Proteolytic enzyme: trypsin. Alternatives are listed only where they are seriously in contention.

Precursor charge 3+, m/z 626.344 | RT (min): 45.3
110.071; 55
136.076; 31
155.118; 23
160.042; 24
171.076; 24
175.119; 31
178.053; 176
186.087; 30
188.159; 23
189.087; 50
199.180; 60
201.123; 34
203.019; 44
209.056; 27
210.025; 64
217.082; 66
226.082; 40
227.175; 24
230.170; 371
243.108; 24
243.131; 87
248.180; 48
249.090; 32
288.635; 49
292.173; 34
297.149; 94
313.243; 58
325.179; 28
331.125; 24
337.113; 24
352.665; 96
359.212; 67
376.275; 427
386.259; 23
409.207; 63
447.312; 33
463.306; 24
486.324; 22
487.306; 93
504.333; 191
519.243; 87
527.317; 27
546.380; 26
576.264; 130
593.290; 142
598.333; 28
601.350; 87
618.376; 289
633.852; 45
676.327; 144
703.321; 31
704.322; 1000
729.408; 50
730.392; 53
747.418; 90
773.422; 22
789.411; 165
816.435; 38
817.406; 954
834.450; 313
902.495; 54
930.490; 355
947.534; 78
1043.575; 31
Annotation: b4 = 704.322; b5 = 817.406; y1 = 376.275; cleaved tag = 230.170; b6 = 930.490; y5 = 834.450; y3 = 618.376; y2 = 504.333; a5 = 789.411; a4 = 676.327; b3 = 576.264; y2-NH3 = 487.306; y4 = 747.418; b2 = 519.243; y3-NH3 = 601.350; y6 = 947.534; b1 = 359.212; SE internal = 217.082; LL-CO internal = 199.180; a6 = 902.495; y4-NH3 = 730.392; SE-CO internal = 189.087; y4-H2O = 729.408; y5-H2O = 816.435; IS internal = 201.123; b7 = 1043.575; GQ internal = 186.087; NQ internal = 243.108; SEN internal = 331.125; LL internal = 227.175; y2-H2O = 486.324
Putative peptide: [TMT6plex]-EC[Carbamidomethyl]GQLLISENQK[TMT6plex] (near certain, 99%)
PTMs: a TMT 6/10/11-plex tag on the N-terminus, carbamidomethylation on C2 and a TMT 6/10/11-plex tag on K12; Intensity explained: 77%; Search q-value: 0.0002